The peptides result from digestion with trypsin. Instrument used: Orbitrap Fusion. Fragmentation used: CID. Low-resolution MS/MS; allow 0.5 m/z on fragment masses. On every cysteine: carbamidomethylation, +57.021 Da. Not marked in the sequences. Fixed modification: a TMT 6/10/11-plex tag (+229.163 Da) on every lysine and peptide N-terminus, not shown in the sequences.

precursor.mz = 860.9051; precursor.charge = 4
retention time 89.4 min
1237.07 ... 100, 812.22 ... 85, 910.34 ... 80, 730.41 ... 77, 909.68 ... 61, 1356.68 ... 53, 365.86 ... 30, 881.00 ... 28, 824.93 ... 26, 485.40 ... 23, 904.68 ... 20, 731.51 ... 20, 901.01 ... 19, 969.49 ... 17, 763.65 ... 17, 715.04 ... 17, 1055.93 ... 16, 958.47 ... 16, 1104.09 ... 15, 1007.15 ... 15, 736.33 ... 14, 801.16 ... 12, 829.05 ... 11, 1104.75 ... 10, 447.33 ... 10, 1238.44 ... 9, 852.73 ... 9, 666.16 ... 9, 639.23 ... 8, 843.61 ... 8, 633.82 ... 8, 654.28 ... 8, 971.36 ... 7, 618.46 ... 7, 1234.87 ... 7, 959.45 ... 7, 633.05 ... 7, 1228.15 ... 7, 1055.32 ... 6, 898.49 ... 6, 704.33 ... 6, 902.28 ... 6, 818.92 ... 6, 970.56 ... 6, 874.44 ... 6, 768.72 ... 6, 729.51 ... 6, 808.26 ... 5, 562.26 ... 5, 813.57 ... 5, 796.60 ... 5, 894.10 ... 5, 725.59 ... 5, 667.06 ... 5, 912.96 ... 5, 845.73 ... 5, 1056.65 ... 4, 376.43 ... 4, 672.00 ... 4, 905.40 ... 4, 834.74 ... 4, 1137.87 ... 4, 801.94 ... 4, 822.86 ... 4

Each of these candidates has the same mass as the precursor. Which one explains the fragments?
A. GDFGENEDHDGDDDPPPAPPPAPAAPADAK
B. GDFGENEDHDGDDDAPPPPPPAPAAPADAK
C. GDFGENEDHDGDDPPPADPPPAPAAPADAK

B (GDFGENEDHDGDDDAPPPPPPAPAAPADAK). In terms of matched b and y ions, the counts are 18 for A, 23 for B and 17 for C.

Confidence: 99%
Explained peaks: y1 (376.43); y2 (447.33); y3 (562.26); y5 (730.41); y5^2+ (365.86); y8 (969.49); y8^2+ (485.40); y13^2+ (715.04); y14^2+ (763.65); y15^2+ (812.22); b14^2+ (874.44); b15^2+ (910.34); b16^2+ (958.47); b17^2+ (1007.15); b18^2+ (1055.32); b19^2+ (1104.09); b15-H2O^2+ (901.01); y5 isotope (731.51); y8 isotope (970.56)